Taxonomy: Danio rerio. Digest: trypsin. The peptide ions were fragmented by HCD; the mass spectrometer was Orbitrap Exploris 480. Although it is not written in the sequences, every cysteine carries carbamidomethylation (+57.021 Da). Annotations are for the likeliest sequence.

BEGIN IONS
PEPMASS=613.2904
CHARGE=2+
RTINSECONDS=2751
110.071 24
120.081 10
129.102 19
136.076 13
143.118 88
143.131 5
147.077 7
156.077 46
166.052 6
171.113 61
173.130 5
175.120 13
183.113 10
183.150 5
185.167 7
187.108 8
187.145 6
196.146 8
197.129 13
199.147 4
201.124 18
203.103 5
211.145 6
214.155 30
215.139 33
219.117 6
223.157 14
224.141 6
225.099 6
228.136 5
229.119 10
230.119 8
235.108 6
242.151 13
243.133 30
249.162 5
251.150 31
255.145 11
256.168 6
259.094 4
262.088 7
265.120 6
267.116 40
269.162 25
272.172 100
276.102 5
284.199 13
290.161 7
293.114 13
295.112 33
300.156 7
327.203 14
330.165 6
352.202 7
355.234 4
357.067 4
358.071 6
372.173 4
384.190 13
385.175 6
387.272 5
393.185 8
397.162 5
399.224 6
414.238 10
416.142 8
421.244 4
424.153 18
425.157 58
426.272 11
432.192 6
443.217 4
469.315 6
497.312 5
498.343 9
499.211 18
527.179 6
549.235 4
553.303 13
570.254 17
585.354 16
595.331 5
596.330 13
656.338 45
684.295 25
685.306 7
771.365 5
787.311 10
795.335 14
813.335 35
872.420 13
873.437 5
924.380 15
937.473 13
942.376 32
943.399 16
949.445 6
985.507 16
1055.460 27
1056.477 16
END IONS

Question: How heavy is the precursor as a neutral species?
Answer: Computed: 1224.566 Da. Method: (m/z − 1.00728) × 2.

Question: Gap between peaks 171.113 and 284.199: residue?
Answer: Observed 113.086, residue mass 113.084, matched to leucine or isoleucine (L/I).

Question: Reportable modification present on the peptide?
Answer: Nope.

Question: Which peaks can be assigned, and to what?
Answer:
- y1 +H, 156.077
- y2 +L, 269.162
- y3 +D, 384.190
- y4 +D, 499.211
- y5 +A, 570.254
- y6 +N, 684.295
- y7 +E, 813.335
- y8 +E, 942.376
- y9 +L, 1055.460
- b2 +AV, 171.113
- b3 +L, 284.199
- y2-H2O, 251.150
- y7-H2O, 795.335
- y8-H2O, 924.380
- a2, 143.118
- internal-NADD, 416.142
- imm. H, 110.071

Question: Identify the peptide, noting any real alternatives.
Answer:
  AVLEENADDLH | 99%